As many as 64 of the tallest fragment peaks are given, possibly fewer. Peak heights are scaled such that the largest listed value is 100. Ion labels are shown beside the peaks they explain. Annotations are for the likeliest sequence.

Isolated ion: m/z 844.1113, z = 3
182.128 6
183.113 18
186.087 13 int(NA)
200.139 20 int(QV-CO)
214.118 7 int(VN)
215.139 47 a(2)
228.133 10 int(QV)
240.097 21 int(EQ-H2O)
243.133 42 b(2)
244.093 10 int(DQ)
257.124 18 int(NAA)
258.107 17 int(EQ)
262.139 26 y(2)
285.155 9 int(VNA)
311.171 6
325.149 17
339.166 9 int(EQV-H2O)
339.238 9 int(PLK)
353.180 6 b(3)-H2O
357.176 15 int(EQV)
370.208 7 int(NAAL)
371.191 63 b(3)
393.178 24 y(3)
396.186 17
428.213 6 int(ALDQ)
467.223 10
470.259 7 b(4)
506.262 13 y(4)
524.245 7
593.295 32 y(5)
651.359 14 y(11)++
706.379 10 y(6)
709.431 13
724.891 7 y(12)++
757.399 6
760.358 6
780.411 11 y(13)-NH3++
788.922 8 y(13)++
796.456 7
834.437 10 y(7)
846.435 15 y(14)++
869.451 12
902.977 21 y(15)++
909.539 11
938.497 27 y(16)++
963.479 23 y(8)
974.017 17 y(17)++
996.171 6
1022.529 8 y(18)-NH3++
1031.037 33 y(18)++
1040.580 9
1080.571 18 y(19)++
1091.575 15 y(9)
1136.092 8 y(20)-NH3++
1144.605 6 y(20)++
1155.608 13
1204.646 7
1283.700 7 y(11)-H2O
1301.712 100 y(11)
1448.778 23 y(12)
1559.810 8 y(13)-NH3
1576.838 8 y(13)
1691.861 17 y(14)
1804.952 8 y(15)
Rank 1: IEQVNAALDQFPLKEQISLMDK 99%
Modified residues: none
Monoisotopic mass: 2529.3149 Da
Matched intensity: 83%
Cleavages seen: 18 of 21
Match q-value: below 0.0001
Protein: ABC transporter substrate-binding protein/permease (IGS65_006610, A0AAX1K1S9)
Residues: 238-259
Precursor neutral mass: 2529.312 Da
Order not fixed by the main ion series: I1-E2, P12-L13, D21-K22

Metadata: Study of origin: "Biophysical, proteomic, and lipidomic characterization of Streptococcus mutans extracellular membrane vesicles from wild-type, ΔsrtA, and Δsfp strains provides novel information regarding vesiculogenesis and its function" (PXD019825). The sample was prepared from Streptococcus mutans serotype C. The sample: material: cytoplasmic membrane; medium: Terleckyj defined medium; genotype: wild type. enzyme=trypsin. Measured on Q Exactive HF.